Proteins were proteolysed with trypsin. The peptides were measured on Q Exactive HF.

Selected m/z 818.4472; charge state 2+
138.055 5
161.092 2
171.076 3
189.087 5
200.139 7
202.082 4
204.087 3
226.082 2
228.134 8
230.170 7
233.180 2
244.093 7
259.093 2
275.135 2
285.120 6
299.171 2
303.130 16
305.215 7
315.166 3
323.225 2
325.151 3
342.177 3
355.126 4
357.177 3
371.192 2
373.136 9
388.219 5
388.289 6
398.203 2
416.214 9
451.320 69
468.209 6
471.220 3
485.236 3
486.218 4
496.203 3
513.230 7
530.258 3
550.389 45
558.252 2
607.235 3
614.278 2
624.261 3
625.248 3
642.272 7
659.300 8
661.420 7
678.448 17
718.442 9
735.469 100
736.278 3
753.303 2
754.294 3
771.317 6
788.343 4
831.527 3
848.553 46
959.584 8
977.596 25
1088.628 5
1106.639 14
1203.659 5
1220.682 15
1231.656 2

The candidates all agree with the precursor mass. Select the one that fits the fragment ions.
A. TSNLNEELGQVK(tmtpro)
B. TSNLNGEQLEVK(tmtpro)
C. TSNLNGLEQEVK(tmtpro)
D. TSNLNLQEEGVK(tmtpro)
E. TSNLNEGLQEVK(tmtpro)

TSNLNEELGQVK(tmtpro), option A. A count of matched b and y ions gives 14 for A, 8 for B, 8 for C, 8 for D and 10 for E.

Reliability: 0.99
Annotated peaks: a2 161.092 | b2-H2O 171.076 | b2 189.087 | internal NL-CO 200.139 | internal SN 202.082 | internal NE-H2O 226.082 | internal NL 228.134 | internal NE 244.093 | internal EE 259.093 | a3 275.135 | b3-H2O 285.120 | internal LGQ 299.171 | b3 303.130 | cleaved tag 305.215 | internal SNL 315.166 | internal NLN 342.177 | internal NEE-H2O 355.126 | internal LNE 357.177 | internal NEE 373.136 | a4 388.219 | b4-H2O 398.203 | b4 416.214 | y1 451.320 | internal NLNE 471.220 | internal LNEE 486.218 | b5-NH3 513.230 | b5 530.258 | y2 550.389 | b6-NH3 642.272 | b6 659.300 | y3-NH3 661.420 | y3 678.448 | y4-NH3 718.442 | y4 735.469 | b7-NH3 771.317 | b7 788.343 | y5-NH3 831.527 | y5 848.553 | y6-H2O 959.584 | y6 977.596 | y7-H2O 1088.628 | y7 1106.639 | y8-NH3 1203.659 | y8 1220.682